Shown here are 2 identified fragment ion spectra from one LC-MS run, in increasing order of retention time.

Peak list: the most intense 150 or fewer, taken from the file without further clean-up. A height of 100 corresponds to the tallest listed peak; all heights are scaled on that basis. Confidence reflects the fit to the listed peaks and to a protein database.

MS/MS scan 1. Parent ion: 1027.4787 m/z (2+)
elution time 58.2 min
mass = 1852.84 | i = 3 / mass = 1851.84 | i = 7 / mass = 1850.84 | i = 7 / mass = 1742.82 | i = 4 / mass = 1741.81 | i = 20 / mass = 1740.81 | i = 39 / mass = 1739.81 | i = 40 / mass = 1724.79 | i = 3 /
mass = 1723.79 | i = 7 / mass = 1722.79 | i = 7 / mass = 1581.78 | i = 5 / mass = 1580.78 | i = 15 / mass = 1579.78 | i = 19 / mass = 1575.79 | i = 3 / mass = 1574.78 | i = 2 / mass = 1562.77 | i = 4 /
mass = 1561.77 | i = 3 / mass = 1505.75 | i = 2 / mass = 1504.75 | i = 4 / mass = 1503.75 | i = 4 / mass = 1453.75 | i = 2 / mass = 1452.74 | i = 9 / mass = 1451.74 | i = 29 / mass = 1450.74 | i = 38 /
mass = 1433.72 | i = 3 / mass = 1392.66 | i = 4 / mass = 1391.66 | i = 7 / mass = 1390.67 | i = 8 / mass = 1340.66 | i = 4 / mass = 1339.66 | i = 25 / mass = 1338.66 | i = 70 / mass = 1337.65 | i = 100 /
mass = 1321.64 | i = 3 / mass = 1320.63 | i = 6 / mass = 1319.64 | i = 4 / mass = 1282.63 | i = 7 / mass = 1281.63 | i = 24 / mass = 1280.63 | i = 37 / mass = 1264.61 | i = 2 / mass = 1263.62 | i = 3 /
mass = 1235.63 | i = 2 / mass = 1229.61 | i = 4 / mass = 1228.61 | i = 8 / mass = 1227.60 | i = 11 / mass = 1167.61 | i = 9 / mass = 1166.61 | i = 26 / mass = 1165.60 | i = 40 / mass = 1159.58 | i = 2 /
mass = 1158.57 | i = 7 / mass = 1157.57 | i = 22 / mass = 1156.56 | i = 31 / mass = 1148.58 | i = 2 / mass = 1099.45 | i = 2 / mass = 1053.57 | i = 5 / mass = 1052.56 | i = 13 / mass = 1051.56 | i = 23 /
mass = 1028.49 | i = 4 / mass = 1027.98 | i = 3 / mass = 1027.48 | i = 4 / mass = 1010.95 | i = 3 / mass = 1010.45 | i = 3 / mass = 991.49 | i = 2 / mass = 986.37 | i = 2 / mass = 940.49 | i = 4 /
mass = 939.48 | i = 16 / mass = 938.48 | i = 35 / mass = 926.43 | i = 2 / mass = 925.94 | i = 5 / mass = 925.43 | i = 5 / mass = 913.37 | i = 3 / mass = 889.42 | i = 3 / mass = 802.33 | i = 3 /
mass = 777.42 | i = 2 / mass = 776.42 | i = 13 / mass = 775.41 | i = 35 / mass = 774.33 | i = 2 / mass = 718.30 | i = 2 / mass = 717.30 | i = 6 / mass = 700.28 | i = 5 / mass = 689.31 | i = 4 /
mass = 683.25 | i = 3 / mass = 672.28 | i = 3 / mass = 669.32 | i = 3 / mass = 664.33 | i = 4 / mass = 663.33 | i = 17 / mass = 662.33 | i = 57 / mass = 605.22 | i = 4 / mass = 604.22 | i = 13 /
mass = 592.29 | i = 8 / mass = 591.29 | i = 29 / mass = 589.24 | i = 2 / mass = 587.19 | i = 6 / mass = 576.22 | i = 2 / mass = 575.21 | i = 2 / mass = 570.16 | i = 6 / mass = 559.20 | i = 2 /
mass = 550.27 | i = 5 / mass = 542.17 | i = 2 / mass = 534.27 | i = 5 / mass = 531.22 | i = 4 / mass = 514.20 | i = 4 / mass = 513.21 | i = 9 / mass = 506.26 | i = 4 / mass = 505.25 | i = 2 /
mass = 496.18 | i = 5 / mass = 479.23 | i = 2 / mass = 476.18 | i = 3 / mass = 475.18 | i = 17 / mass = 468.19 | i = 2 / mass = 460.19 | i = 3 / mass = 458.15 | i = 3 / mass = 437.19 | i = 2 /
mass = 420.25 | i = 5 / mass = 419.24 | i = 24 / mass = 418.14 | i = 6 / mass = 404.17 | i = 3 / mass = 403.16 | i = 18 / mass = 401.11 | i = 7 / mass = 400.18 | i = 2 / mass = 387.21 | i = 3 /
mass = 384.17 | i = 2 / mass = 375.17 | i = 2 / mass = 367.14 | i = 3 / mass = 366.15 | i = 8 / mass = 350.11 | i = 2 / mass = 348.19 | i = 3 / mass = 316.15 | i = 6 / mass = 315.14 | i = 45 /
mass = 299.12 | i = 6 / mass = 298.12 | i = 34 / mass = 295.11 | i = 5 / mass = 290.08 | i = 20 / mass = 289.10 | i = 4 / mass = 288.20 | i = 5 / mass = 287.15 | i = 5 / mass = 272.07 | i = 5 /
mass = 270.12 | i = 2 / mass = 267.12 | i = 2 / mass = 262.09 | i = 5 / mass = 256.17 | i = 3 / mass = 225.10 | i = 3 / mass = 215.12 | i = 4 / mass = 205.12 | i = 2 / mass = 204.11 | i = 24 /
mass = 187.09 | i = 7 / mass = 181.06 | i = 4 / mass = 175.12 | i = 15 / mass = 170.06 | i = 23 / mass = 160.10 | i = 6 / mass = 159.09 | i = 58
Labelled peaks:
y1: 175.12
y2: 288.20
y3: 419.24
y4: 534.27
y5: 591.29
y6: 662.33
y7: 775.41
y8: 938.48
y9: 1051.56
y10: 1165.60
y11: 1280.63
y12: 1337.65
y13: 1450.74
y14: 1579.78
y15: 1739.81
b2: 315.14
b3: 475.18
b4: 604.22
b5: 717.30
b6: 774.33
y10-NH3: 1148.58
y12-H2O: 1319.64
y12-NH3: 1320.63
y13-NH3: 1433.72
y14-H2O: 1561.77
y15-NH3: 1722.79
y16-NH3: 1850.84
y16-H2O 2+: 925.43
b2-NH3: 298.12
b3-NH3: 458.15
b4-NH3: 587.19
b5-NH3: 700.28
b8-NH3: 986.37
b9-NH3: 1099.45
a2: 287.15
a4: 576.22
a5: 689.31
prec 2+: 1027.48
C[Carbamidomethyl]E-CO internal: 262.09
C[Carbamidomethyl]E-H2O internal: 272.07
QC[Carbamidomethyl] internal: 289.10
C[Carbamidomethyl]E internal: 290.08
YIA internal: 348.19
LGN[Deamidated]N internal: 400.18
C[Carbamidomethyl]EL internal: 403.16
QC[Carbamidomethyl]E internal: 418.14
C[Carbamidomethyl]ELG internal: 460.19
QC[Carbamidomethyl]EL internal: 531.22
immonium W: 159.09
immonium W isotope: 160.10
b2-NH3 isotope: 299.12
b2 isotope: 316.15
C[Carbamidomethyl]EL internal isotope: 404.17
y3 isotope: 420.25
b3 isotope: 476.18
y5 isotope: 592.29
b4 isotope: 605.22
y6 isotope: 663.33
y6 2nd isotope: 664.33
b5 isotope: 718.30
y7 isotope: 776.42
y7 2nd isotope: 777.42
y16-H2O 2+ isotope: 925.94
y16-H2O 2+ 2nd isotope: 926.43
y8 isotope: 939.48
y8 2nd isotope: 940.49
prec 2+ isotope: 1027.98
prec 2+ 2nd isotope: 1028.49
y9 isotope: 1052.56
y9 2nd isotope: 1053.57
y10 isotope: 1166.61
y10 2nd isotope: 1167.61
y11 isotope: 1281.63
y11 2nd isotope: 1282.63
y12-NH3 isotope: 1321.64
y12 isotope: 1338.66
y12 2nd isotope: 1339.66
y12 3rd isotope: 1340.66
y13 isotope: 1451.74
y13 2nd isotope: 1452.74
y13 3rd isotope: 1453.75
y14-H2O isotope: 1562.77
y14 isotope: 1580.78
y14 2nd isotope: 1581.78
y15-NH3 isotope: 1723.79
y15-NH3 2nd isotope: 1724.79
y15 isotope: 1740.81
y15 2nd isotope: 1741.81
y15 3rd isotope: 1742.82
y16-NH3 isotope: 1851.84
y16-NH3 2nd isotope: 1852.84
Top candidate: WQC[Carbamidomethyl]ELGN[Deamidated]NLYIAGDMLR, 0.99
PTMs: carbamidomethylation on C3 and deamidation on N7; Theoretical neutral mass: 2052.9397 Da; Error: +1.5 ppm; Intensity explained: 80%; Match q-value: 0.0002

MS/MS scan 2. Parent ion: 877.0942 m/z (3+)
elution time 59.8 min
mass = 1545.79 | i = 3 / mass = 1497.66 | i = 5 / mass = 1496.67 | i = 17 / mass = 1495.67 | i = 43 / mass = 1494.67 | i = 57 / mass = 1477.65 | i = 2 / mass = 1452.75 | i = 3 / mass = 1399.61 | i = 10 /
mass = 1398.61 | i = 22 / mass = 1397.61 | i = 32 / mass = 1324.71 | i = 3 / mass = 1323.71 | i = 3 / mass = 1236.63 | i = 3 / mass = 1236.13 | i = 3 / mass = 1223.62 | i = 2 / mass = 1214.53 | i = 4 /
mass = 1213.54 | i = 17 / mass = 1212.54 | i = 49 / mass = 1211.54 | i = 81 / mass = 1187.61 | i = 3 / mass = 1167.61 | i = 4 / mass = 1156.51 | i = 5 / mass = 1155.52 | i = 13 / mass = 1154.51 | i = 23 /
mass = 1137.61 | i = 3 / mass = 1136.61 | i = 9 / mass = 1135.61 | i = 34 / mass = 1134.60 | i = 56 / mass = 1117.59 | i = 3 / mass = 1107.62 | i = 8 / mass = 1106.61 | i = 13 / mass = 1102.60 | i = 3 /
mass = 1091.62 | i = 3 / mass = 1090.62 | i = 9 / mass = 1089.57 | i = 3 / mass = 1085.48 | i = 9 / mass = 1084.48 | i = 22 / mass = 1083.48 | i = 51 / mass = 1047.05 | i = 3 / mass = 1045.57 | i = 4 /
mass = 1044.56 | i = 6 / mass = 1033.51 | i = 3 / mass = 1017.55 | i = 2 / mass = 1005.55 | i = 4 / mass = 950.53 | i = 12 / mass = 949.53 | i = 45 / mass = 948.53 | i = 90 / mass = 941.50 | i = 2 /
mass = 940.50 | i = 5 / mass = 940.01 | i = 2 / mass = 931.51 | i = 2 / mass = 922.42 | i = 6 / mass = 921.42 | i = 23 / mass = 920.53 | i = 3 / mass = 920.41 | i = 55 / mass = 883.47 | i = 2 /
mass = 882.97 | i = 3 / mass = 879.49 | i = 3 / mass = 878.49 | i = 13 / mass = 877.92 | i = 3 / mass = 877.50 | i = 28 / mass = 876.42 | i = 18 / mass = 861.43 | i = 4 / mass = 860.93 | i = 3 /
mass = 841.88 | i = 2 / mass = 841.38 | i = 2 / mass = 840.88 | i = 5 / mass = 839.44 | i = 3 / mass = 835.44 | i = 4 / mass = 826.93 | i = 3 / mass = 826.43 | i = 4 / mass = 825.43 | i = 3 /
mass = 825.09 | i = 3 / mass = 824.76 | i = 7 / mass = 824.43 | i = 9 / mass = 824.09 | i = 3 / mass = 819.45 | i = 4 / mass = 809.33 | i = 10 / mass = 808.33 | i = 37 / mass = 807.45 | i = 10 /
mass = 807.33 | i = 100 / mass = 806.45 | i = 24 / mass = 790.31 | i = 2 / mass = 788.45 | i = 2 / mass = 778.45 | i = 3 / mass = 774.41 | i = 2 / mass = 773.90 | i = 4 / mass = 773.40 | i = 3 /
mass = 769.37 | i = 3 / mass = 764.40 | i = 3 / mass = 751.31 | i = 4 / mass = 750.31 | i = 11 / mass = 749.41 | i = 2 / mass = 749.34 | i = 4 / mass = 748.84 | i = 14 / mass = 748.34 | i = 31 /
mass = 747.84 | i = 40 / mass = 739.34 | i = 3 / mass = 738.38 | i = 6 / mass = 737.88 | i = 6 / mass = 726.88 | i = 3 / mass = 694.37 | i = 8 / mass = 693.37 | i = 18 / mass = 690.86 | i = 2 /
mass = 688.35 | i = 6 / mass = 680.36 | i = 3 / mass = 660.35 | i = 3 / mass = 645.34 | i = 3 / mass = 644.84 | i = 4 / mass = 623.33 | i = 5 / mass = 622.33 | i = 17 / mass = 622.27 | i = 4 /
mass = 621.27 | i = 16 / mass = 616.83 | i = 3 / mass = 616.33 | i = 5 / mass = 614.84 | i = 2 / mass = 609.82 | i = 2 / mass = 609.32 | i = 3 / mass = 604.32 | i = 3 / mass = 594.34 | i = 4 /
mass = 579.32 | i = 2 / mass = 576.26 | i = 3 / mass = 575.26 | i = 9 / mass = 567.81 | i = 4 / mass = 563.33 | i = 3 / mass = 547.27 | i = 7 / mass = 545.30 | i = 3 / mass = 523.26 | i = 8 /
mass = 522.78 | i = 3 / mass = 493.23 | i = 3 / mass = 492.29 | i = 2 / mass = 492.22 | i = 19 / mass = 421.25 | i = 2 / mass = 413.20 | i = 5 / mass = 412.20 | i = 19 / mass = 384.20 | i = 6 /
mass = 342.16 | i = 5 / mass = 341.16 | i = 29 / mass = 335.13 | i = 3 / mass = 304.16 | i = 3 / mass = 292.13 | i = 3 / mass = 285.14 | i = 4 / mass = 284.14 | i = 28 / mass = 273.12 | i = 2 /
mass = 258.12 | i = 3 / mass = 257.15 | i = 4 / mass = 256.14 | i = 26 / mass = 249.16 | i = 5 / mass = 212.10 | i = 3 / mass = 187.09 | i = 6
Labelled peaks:
y2: 304.16
y4: 492.22
y5: 621.27
y6: 750.31
y7: 807.33
y8: 920.41
y9: 1083.48
y10: 1154.51
y11: 1211.54
y12: 1397.61
y13: 1494.67
y13 2+: 747.84
y14 2+: 840.88
b3: 273.12
b5: 523.26
b6: 622.33
b7: 693.37
b8: 806.45
b10: 948.53
b11: 1134.60
b11 2+: 567.81
b12 2+: 616.33
b14 2+: 737.88
b15: 1545.79
b15 2+: 773.40
y13-NH3: 1477.65
b6-H2O: 604.32
b8-H2O: 788.45
b10-NH3: 931.51
b11-NH3: 1117.59
b15-H2O 2+: 764.40
a6: 594.34
a8: 778.45
a10: 920.53
a11: 1106.61
WP-CO internal: 256.14
AW internal: 258.12
WP internal: 284.14
GAY internal: 292.13
PWG internal: 341.16
PWGA internal: 412.20
IHVA internal: 421.25
PWGAY internal: 575.26
PWGAYL internal: 688.35
WP-CO internal isotope: 257.15
WP internal isotope: 285.14
PWG internal isotope: 342.16
PWGA internal isotope: 413.20
y4 isotope: 493.23
PWGAY internal isotope: 576.26
b12 2+ isotope: 616.83
y5 isotope: 622.27
b6 isotope: 623.33
b7 isotope: 694.37
b14 2+ isotope: 738.38
y13 2+ isotope: 748.34
y13 2+ 2nd isotope: 748.84
y13 2+ 3rd isotope: 749.34
y6 isotope: 751.31
b15 2+ isotope: 773.90
b15 2+ 2nd isotope: 774.41
b8 isotope: 807.45
y7 isotope: 808.33
y7 2nd isotope: 809.33
y14 2+ isotope: 841.38
y14 2+ 2nd isotope: 841.88
y8 isotope: 921.42
y8 2nd isotope: 922.42
b10 isotope: 949.53
b10 2nd isotope: 950.53
y9 isotope: 1084.48
y9 2nd isotope: 1085.48
a11 isotope: 1107.62
b11 isotope: 1135.61
b11 2nd isotope: 1136.61
b11 3rd isotope: 1137.61
y10 isotope: 1155.52
y10 2nd isotope: 1156.51
y11 isotope: 1212.54
y11 2nd isotope: 1213.54
y11 3rd isotope: 1214.53
y12 isotope: 1398.61
y12 2nd isotope: 1399.61
y13 isotope: 1495.67
y13 2nd isotope: 1496.67
y13 3rd isotope: 1497.66
Top candidate: GNTIHVAIAAWPWGAYLGEEGMER as its M+1 isotope, 0.99
PTMs: none; Theoretical neutral mass: 2627.2591 Da; Intensity explained: 84%; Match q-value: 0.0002

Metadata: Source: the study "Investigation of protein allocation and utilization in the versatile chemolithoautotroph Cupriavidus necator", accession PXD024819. The sample comes from Cupriavidus necator H16. Sample conditions: strain: H16 (DSM 428); genome: GCA_000009285.2; material: whole cells; setting: chemostat steady state; medium: minimal medium, ammonium limitation (fructose carbon source); dilution rate: 0.20 per hour. Digestion protease: trypsin. Recorded with HCD fragmentation (instrument: Q Exactive HF).